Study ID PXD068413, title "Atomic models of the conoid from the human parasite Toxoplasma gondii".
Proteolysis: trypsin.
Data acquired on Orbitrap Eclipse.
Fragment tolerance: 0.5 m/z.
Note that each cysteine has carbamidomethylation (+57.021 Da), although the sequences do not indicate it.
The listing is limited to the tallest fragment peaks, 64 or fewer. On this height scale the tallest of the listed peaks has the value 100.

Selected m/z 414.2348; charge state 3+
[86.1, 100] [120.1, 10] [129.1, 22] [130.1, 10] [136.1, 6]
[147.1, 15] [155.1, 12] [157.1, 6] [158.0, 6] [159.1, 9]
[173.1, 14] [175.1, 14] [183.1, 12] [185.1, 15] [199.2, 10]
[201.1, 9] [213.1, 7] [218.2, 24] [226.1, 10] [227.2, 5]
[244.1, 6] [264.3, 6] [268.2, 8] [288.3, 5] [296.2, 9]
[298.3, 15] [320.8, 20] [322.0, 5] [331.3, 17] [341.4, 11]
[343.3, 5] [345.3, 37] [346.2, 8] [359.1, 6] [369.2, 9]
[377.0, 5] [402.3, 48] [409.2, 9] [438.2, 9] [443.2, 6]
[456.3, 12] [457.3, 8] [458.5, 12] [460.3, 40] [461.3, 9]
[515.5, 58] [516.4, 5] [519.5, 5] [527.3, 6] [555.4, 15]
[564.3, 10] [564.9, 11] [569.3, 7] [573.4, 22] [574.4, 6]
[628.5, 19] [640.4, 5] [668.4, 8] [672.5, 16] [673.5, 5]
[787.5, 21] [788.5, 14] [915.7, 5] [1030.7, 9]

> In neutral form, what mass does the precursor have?
It is 1239.683 Da, since (m/z − 1.00728) × 3 gives that value.

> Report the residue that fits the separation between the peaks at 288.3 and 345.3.
The step is 57.0; glycine (G) has residue mass 57.0 and matches it.

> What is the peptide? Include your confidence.
LPDKDVIDGIR (prob. 99%)

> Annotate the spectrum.
86.1 [immonium L/I], 157.1 [y1-H2O], 175.1 [y1], 183.1 [a2], 288.3 [y2], 298.3 [a3], 345.3 [y3], 443.2 [y4-NH3], 458.5 [y8++], 460.3 [y4], 461.3 [y4 isotope], 515.5 [y9++], 555.4 [y5-H2O or y10-H2O++], 564.3 [y10++], 569.3 [b5], 573.4 [y5], 574.4 [y5 isotope], 668.4 [b6], 672.5 [y6], 673.5 [y6 isotope], 787.5 [y7], 915.7 [y8], 1030.7 [y9]

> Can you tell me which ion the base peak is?
The annotation at m/z 86.1 is immonium L/I, which stands for the immonium ion of leucine or isoleucine.

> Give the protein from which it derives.
Transmembrane protein (TGME49_230910, S8GKD0), residues 290 to 300.

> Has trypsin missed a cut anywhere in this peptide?
n = 1; after K4.

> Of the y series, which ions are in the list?
y1, y2, y3, y4, y5, y6, y7, y8, y9 and y10.